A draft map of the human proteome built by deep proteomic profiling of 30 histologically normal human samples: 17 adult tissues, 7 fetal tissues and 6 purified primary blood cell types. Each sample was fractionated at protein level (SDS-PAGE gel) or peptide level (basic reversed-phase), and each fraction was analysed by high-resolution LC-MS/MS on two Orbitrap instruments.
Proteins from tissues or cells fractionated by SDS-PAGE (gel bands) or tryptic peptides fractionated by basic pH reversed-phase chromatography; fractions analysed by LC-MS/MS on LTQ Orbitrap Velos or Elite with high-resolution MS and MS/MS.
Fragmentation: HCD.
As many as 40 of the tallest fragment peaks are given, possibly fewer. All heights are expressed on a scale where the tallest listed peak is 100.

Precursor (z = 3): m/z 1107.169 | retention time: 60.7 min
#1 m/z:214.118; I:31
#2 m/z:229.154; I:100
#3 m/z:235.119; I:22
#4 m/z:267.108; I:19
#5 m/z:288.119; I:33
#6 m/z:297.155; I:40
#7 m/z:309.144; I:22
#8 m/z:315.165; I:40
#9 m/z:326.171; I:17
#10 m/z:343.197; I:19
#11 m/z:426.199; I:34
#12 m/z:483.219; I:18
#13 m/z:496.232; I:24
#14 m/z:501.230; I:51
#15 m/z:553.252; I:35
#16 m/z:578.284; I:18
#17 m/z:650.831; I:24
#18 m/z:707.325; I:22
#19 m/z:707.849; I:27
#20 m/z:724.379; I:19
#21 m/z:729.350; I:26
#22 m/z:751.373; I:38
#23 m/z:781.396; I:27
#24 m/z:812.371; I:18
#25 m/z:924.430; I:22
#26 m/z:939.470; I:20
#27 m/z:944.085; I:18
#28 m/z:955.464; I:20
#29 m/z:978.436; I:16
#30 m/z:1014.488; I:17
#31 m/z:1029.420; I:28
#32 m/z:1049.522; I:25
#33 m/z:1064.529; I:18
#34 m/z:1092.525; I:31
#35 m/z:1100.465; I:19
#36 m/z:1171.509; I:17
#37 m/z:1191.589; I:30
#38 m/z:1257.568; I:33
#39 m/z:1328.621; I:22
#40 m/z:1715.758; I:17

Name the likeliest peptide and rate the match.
{"[Carbamyl]-GLTEGLHGFHVHEFGDNTAGC[Carbamidomethyl]TSAGPHFNPL": "99%"}

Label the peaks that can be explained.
[(229.154, "y2 +PL"), (343.197, "y3 +N"), (724.379, "y6 +PHF"), (781.396, "y7 +G"), (939.470, "y9 +SA"), (1257.568, "y12 +GC[Carbamidomethyl]T"), (1715.758, "y17"), (214.118, "b2 +[Carbamyl]-GL"), (315.165, "b3 +T"), (501.230, "b5 +EG"), (751.373, "b7 +LH"), (955.464, "b9 +GF"), (1092.525, "b10 +H"), (1191.589, "b11 +V"), (729.350, "b13++ +HE"), (326.171, "y3-NH3"), (297.155, "b3-H2O"), (426.199, "b4-H2O"), (483.219, "b5-H2O"), (1064.529, "a10"), (235.119, "internal PH"), (267.108, "internal HE"), (288.119, "internal TEG"), (496.232, "internal PHFN")]

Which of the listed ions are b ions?
b2, b3, b5, b7, b9, b10, b11 and b13.

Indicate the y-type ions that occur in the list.
y2, y3, y6, y7, y9, y12 and y17.

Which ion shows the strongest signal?
The signal at m/z 229.154 corresponds to y2, namely the last 2 residues (PL), charge 1+.

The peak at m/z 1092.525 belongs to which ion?
m/z 1092.525 is due to b10, that is, the first 10 residues (GLTEGLHGFH), charge 1+.